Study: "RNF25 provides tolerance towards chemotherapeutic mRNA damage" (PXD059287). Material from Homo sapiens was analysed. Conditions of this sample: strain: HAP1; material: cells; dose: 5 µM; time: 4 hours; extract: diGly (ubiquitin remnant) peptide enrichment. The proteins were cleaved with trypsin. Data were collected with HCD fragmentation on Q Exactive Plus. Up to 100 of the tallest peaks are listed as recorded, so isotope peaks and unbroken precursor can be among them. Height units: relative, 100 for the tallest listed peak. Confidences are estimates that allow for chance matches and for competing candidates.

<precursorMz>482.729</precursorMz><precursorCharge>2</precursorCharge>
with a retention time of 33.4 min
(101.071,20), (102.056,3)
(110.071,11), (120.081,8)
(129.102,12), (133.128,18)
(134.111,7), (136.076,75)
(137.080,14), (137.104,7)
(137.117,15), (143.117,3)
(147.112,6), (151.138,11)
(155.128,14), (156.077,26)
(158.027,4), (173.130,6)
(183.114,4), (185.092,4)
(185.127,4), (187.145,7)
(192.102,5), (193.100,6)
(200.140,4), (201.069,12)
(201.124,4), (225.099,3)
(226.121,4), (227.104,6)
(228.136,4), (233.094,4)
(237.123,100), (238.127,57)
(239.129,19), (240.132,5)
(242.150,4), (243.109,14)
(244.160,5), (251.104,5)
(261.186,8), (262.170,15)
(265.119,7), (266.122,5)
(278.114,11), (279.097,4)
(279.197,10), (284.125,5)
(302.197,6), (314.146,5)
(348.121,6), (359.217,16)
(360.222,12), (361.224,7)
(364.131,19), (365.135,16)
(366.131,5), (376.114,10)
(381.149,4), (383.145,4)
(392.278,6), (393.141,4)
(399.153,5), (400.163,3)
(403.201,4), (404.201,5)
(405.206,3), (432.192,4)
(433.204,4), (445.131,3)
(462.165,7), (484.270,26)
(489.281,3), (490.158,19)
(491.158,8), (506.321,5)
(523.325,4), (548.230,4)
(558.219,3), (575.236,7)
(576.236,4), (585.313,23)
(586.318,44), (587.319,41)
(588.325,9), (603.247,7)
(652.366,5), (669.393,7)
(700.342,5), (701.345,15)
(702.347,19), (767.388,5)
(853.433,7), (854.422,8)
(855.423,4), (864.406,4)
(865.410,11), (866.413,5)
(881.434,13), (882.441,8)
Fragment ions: y1 = 155.13, y2 = 302.20, y3 = 359.22, y5 = 585.31, y6 = 700.34, b2 = 265.12, y1-H2O = 137.12, a2 = 237.12, int. PEG = 284.13, int. DPEG = 399.15, imm E = 102.06, imm F = 120.08, imm Y = 136.08, imm Y M+1 = 137.08
Candidates:
- TYDPEGFK(+8) 0.65
- anything else 0.35
Neutral mass: 963.443 Da